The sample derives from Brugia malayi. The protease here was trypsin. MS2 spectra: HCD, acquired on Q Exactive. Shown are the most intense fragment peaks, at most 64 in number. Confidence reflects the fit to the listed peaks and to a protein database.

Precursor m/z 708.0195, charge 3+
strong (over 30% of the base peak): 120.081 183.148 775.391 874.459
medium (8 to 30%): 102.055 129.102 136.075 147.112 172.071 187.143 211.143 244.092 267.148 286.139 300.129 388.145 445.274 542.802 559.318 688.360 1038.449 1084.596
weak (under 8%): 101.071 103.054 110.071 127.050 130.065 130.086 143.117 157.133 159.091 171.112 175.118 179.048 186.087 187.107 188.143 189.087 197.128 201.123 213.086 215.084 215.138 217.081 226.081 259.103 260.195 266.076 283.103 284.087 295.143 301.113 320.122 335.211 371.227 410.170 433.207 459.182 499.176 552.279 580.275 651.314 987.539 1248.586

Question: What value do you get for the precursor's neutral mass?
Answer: Using (m/z − 1.00728) × 3, the mass is 2121.037 Da.

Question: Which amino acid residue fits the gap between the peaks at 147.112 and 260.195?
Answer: The spacing comes out at 113.083. That corresponds to leucine or isoleucine (L/I), residue mass 113.084.

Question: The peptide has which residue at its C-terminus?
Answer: Residue: lysine (K).

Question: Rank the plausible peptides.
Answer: FFDGLASGNEPIVSENGQLK
Confidence: 99%

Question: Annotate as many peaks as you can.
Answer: 120.081 = imm(F) | 775.391 = y7 | 874.459 = y8 | 183.148 = int(PI-CO) | 267.148 = a2 | 1084.596 = y10 | 211.143 = int(PI) | 559.318 = y5 | 542.802 = y10 2+ | 1038.449 = b10 | 688.360 = y6 | 129.102 = y1-H2O | 147.112 = y1 | 300.129 = int(NGQ) | 388.145 = int(SGNE) | 172.071 = int(GN) | 102.055 = imm(E) | 286.139 = int(DGL) | 445.274 = y4 | 244.092 = int(NE) | 283.103 = int(GNE-H2O) | 651.314 = b6 | 130.086 = y1-NH3 | 260.195 = y2 | 101.071 = imm(Q) | 295.143 = b2 | 226.081 = int(NE-H2O) | 410.170 = b3 | 217.081 = int(SE) | 320.122 = int(FDG) | 580.275 = b5 | 186.087 = int(GQ) | 1248.586 = b12 | 189.087 = int(SE-CO) | 301.113 = int(GNE) | 187.107 = int(VS) | 552.279 = a5 | 371.227 = y3-NH3 | 171.112 = int(GL) | 433.207 = int(FDGL) | 987.539 = y9 | 143.117 = int(GL-CO) | 259.103 = int(SGN)